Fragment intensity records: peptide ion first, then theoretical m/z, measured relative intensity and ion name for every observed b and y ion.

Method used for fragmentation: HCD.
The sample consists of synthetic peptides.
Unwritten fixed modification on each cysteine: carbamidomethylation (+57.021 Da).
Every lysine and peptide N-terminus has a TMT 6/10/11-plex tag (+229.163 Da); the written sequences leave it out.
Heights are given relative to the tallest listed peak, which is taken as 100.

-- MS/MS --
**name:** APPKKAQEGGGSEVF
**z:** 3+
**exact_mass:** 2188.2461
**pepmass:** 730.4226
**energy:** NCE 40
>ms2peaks
1) (166.086 : 46) y1
2) (265.155 : 21) y2
3) (301.207 : 100) b1
4) (398.260 : 9) b2
5) (426.789 : 3) b4²⁺
6) (640.937 : 8) b6²⁺
7) (769.487 : 12) b8²⁺
8) (797.998 : 6) b9²⁺
9) (826.509 : 6) b10²⁺
10) (855.019 : 12) b11²⁺
11) (896.504 : 2) y13²⁺
12) (898.535 : 17) b12²⁺
13) (945.030 : 15) y14²⁺
14) (963.057 : 20) b13²⁺

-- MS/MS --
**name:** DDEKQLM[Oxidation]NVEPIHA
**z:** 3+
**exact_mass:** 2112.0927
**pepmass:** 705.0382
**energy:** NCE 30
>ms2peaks
1) (227.114 : 100) y2
2) (340.198 : 3) y3
3) (345.197 : 5) b1
4) (437.251 : 17) y4
5) (460.224 : 9) b2
6) (473.766 : 5) b4²⁺
7) (537.795 : 12) b5²⁺
8) (566.293 : 1) y5
9) (589.267 : 3) b3
10) (594.337 : 16) b6²⁺
11) (667.855 : 11) b7²⁺
12) (724.876 : 18) b8²⁺
13) (774.411 : 16) b9²⁺
14) (838.932 : 41) b10²⁺
15) (887.458 : 11) b11²⁺
16) (944.000 : 17) b12²⁺

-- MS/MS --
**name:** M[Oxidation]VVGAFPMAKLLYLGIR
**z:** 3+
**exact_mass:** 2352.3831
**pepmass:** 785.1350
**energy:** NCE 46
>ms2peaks
1) (175.119 : 98) y1
2) (345.224 : 27) y3
3) (377.206 : 37) b1
4) (458.309 : 33) y4
5) (476.274 : 16) b2
6) (621.372 : 42) y5
7) (632.364 : 28) b4
8) (638.421 : 16) y9²⁺
9) (703.401 : 37) b5
10) (703.941 : 11) y10²⁺
11) (734.456 : 36) y6
12) (752.468 : 84) y11²⁺
13) (826.002 : 22) y12²⁺
14) (847.540 : 44) y7
15) (850.469 : 19) b6
16) (890.031 : 14) y14²⁺
17) (939.565 : 11) y15²⁺
18) (1204.798 : 17) y8
19) (1275.835 : 38) y9
20) (1406.875 : 25) y10
21) (1503.928 : 100) y11
22) (1650.997 : 18) y12
23) (1722.034 : 14) y13
24) (1977.192 : 12) y16

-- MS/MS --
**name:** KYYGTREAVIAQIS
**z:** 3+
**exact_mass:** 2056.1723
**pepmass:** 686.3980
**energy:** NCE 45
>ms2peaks
1) (106.050 : 21) y1
2) (219.134 : 16) y2
3) (294.218 : 13) b1²⁺
4) (375.749 : 10) b2²⁺
5) (457.281 : 12) b3²⁺
6) (485.792 : 9) b4²⁺
7) (536.316 : 13) b5²⁺
8) (587.428 : 16) b1
9) (614.366 : 24) b6²⁺
10) (678.887 : 34) b7²⁺
11) (701.419 : 7) y7
12) (714.406 : 99) b8²⁺
13) (763.940 : 100) b9²⁺
14) (820.482 : 38) b10²⁺
15) (856.001 : 15) b11²⁺
16) (920.030 : 3) b12²⁺
17) (1071.624 : 5) b5
18) (1526.873 : 3) b9

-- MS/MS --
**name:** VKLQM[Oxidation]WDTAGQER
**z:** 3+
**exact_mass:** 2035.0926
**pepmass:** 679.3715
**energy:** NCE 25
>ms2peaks
1) (175.119 : 43) y1
2) (464.323 : 29) b4²⁺
3) (537.841 : 29) b5²⁺
4) (630.881 : 43) b6²⁺
5) (661.326 : 71) y6
6) (688.394 : 100) b7²⁺
7) (774.436 : 29) b9²⁺
8) (854.438 : 14) y12²⁺
9) (931.498 : 43) b12²⁺
10) (962.433 : 14) y8